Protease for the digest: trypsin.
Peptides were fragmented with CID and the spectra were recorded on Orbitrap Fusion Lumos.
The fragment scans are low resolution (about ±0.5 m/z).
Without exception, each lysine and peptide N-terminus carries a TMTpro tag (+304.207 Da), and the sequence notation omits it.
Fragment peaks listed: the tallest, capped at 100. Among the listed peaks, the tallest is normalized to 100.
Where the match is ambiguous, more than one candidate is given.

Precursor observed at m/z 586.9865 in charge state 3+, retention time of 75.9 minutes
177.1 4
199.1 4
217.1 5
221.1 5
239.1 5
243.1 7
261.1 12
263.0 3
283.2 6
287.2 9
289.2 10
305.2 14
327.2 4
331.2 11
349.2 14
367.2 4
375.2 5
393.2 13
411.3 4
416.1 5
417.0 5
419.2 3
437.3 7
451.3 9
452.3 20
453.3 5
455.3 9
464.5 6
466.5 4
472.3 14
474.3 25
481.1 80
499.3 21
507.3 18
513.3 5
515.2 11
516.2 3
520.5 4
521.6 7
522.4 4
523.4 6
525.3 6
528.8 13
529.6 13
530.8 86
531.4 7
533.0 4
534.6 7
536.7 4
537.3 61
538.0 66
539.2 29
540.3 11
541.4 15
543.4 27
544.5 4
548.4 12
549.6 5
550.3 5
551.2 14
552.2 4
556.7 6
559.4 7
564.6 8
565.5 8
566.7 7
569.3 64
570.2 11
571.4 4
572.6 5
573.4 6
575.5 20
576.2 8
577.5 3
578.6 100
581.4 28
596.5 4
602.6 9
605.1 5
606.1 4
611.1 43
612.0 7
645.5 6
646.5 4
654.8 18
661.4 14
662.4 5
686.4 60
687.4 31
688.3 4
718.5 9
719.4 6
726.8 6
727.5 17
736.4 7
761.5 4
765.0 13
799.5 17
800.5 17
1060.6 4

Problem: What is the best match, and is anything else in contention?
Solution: GSVLGNQLFSYGGR, near certain, 99%

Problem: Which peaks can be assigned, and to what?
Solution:
m/z 289.2: y3
m/z 452.3: y4
m/z 686.4: y6
m/z 799.5: y7
m/z 464.5: y8²⁺
m/z 548.4: b3
m/z 661.4: b4
m/z 718.5: b5
m/z 481.1: b7²⁺
m/z 537.3: b8²⁺
m/z 611.1: b9²⁺
m/z 654.8: b10²⁺
m/z 455.3: y8-H2O²⁺
m/z 520.5: a3
m/z 581.4: prec-H2O³⁺
m/z 453.3: y4 isotope
m/z 662.4: b4 isotope
m/z 687.4: y6 isotope